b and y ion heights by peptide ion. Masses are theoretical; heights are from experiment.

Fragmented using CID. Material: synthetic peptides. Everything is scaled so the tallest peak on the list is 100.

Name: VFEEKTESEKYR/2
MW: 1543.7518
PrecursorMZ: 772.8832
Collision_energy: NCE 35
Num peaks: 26
247.144 7 b2
338.182 7 y2
376.187 6 b3
406.201 6 y6²⁺
456.725 1 y7²⁺
466.277 21 y3
505.229 14 b4
520.772 13 y8²⁺
585.293 31 y9²⁺
595.320 7 y4
633.324 8 b5
649.815 33 y10²⁺
682.352 33 y5
685.827 3 b11²⁺
723.349 40 y11²⁺
734.372 12 b6
811.394 33 y6
863.415 9 b7
912.442 100 y7
950.447 2 b8
1040.537 36 y8
1079.489 8 b9
1169.580 15 y9
1207.584 5 b10
1298.622 13 y10
1370.647 4 b11

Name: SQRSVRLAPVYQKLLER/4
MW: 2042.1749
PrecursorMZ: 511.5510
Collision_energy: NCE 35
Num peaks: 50
175.119 13 y1
186.603 2 b3²⁺
209.126 1 y3²⁺
230.119 1 b4²⁺
238.805 2 b6³⁺
265.668 4 y4²⁺
279.653 1 b5²⁺
300.179 2 b8³⁺
304.162 7 y2
329.716 7 y5²⁺
332.530 3 b9³⁺
350.210 1 y8³⁺
357.704 6 b6²⁺
365.552 2 b10³⁺
372.199 4 b3
382.561 4 y9³⁺
393.745 3 y6²⁺
406.240 3 y10³⁺
414.246 5 b7²⁺
417.246 38 y3
419.907 7 b11³⁺
443.934 11 y11³⁺
449.764 18 b8²⁺
459.231 4 b4
462.593 7 b12³⁺
475.277 15 y7²⁺
495.968 21 y12³⁺
498.291 43 b9²⁺
505.291 13 b13³⁺
524.811 3 y8²⁺
528.991 5 y13³⁺
530.330 68 y4
542.986 31 b14³⁺
547.825 69 b10²⁺
558.299 9 b5
573.338 13 y9²⁺
580.681 9 b15³⁺
608.856 11 y10²⁺
610.035 11 y15³⁺
623.695 11 b16³⁺
629.357 89 b11²⁺
652.722 17 y16³⁺
658.425 35 y5
665.398 4 y11²⁺
693.386 100 b12²⁺
714.401 4 b6
757.434 25 b13²⁺
786.483 8 y6
813.976 1 b14²⁺
949.547 2 y7

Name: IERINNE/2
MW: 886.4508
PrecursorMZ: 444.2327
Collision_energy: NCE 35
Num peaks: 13
148.060 29 y1
243.134 48 b2
262.103 48 y2
370.706 100 b6²⁺
376.146 29 y3
387.691 10 y6²⁺
399.235 38 b3
489.230 14 y4
512.319 48 b4
626.362 86 b5
645.331 76 y5
740.405 100 b6
774.374 24 y6

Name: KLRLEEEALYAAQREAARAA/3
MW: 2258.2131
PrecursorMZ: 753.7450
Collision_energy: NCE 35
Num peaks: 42
317.193 3 y3
372.709 2 y7²⁺
388.230 5 y4
398.287 10 b3
436.738 2 y8²⁺
449.753 3 b7²⁺
459.267 22 y5
472.257 5 y9²⁺
485.272 17 b8²⁺
507.776 3 y10²⁺
511.371 6 b4
541.814 11 b9²⁺
588.310 22 y6
589.307 11 y11²⁺
623.346 17 b10²⁺
640.414 22 b5
645.849 11 y12²⁺
658.864 10 b11²⁺
681.368 65 y13²⁺
694.383 25 b12²⁺
744.411 10 y7
745.889 17 y14²⁺
758.412 2 b13²⁺
769.457 17 b6
810.410 56 y15²⁺
836.462 8 b14²⁺
872.470 3 y8
874.932 29 y16²⁺
898.499 25 b7
900.984 43 b15²⁺
931.474 100 y17²⁺
936.502 19 b16²⁺
943.507 3 y9
969.536 19 b8
972.021 17 b17²⁺
1009.524 6 y18²⁺
1014.544 3 y10
1050.071 3 b18²⁺
1082.620 19 b9
1245.684 6 b10
1316.721 5 b11
1387.758 3 b12

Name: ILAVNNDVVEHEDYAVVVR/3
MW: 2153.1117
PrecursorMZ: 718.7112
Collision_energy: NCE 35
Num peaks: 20
227.175 4 b2
298.213 2 b3
397.281 1 b4
472.324 2 y4
511.324 2 b5
543.361 2 y5
544.280 3 y9²⁺
608.801 2 y10²⁺
625.367 1 b6
658.336 4 y11²⁺
706.425 4 y6
765.383 4 y13²⁺
821.452 2 y7
822.405 5 y14²⁺
879.426 29 y15²⁺
928.961 26 y16²⁺
940.973 2 b17²⁺
964.479 100 y17²⁺
990.507 2 b18²⁺
1021.021 6 y18²⁺

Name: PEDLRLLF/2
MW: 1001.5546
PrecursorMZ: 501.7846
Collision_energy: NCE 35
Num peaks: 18
166.086 12 y1
227.103 20 b2
279.170 5 y2
306.161 6 b5²⁺
342.130 14 b3
362.703 18 b6²⁺
388.737 1 y6²⁺
392.254 1 y3
419.245 100 b7²⁺
453.258 1 y7²⁺
455.214 4 b4
548.355 7 y4
611.315 14 b5
661.440 16 y5
724.399 14 b6
776.466 57 y6
837.483 28 b7
905.509 17 y7

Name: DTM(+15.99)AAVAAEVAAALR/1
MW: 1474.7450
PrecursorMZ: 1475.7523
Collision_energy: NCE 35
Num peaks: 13
600.383 23 y6
729.425 6 y7
800.462 4 y8
871.500 4 y9
876.377 6 b9
970.568 4 y10
975.445 4 b10
1041.605 11 y11
1046.482 4 b11
1112.642 17 y12
1117.519 2 b12
1188.557 2 b13
1360.725 100 y14

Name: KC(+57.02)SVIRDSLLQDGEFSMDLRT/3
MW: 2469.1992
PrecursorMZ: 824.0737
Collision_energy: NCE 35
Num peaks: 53
252.642 1 y4²⁺
276.167 5 y2
289.133 3 b2
294.662 1 b5²⁺
318.163 4 y5²⁺
372.713 3 b6²⁺
389.251 40 y3
430.226 5 b7²⁺
435.213 3 y7²⁺
473.742 3 b8²⁺
475.233 3 b4
499.734 3 y8²⁺
504.278 9 y4
528.245 4 y9²⁺
530.284 5 b9²⁺
585.758 5 y10²⁺
586.826 12 b10²⁺
588.317 8 b5
635.318 13 y5
649.788 14 y11²⁺
650.856 25 b11²⁺
706.330 4 y12²⁺
708.369 45 b12²⁺
722.350 30 y6
736.880 13 b13²⁺
744.419 12 b6
762.872 4 y13²⁺
801.401 66 b14²⁺
806.388 53 y14²⁺
859.445 8 b7
863.901 6 y15²⁺
869.419 31 y7
874.935 16 b15²⁺
918.451 13 b16²⁺
941.952 17 y16²⁺
946.477 10 b8
983.972 13 b17²⁺
998.461 14 y8
1041.485 100 b18²⁺
1048.028 10 y18²⁺
1055.483 35 y9
1059.562 18 b9
1091.544 17 y19²⁺
1098.027 13 b19²⁺
1170.510 26 y10
1171.559 92 y20²⁺
1172.646 29 b10
1176.078 22 b20²⁺
1298.568 9 y11
1300.704 4 b11
1411.652 3 y12
1415.731 4 b12
1611.768 3 y14

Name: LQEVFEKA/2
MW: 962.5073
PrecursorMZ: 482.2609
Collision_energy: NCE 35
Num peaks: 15
218.150 9 y2
242.150 45 b2
347.193 7 y3
361.690 1 y6²⁺
371.193 14 b3
425.719 8 y7²⁺
437.737 36 b7²⁺
470.261 13 b4
494.261 18 y4
593.329 20 y5
617.329 4 b5
722.372 100 y6
746.372 18 b6
850.430 5 y7
874.467 3 b7

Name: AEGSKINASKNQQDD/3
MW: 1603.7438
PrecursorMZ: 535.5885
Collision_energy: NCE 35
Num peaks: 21
201.087 10 b2
249.072 4 y2
377.130 2 y3
417.683 1 y7²⁺
429.719 1 b9²⁺
453.202 3 y8²⁺
493.767 2 b10²⁺
505.189 1 y4
510.223 3 y9²⁺
550.788 1 b11²⁺
586.320 1 b6
614.818 5 b12²⁺
619.232 2 y5
630.813 2 y11²⁺
674.329 2 y12²⁺
678.847 15 b13²⁺
702.839 100 y13²⁺
736.360 11 b14²⁺
747.327 2 y6
771.400 2 b8
834.359 2 y7

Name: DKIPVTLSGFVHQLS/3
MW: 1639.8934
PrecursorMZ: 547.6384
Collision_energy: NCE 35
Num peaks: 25
244.129 4 b2
327.695 4 b6²⁺
357.213 4 b3
365.698 2 y6²⁺
384.237 8 b7²⁺
394.208 2 y7²⁺
427.753 14 b8²⁺
437.725 6 y8²⁺
454.266 2 b4
456.263 2 b9²⁺
484.251 12 y4
494.267 14 y9²⁺
529.798 92 b10²⁺
579.332 8 b11²⁺
583.320 8 y5
642.851 2 y12²⁺
647.861 6 b12²⁺
654.382 8 b6
699.393 4 y13²⁺
711.891 58 b13²⁺
730.388 6 y6
767.466 6 b7
768.433 100 b14²⁺
787.410 8 y7
874.442 8 y8

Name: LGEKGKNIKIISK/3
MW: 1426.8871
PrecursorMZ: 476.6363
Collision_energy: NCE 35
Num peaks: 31
147.113 5 y1
171.113 8 b2
234.145 15 y2
294.708 2 y5²⁺
300.155 5 b3
307.187 1 b6²⁺
347.229 11 y3
351.250 4 y6²⁺
364.208 7 b7²⁺
408.271 17 y7²⁺
420.751 15 b8²⁺
428.250 12 b4
460.313 37 y4
484.798 13 b9²⁺
485.272 9 b5
500.829 22 y9²⁺
541.340 40 b10²⁺
564.877 30 y10²⁺
588.408 26 y5
597.882 25 b11²⁺
613.367 15 b6
629.398 16 y11²⁺
641.398 100 b12²⁺
657.909 60 y12²⁺
701.492 7 y6
727.410 8 b7
815.535 6 y7
840.494 10 b8
968.589 3 b9
1000.651 3 y9
1081.673 3 b10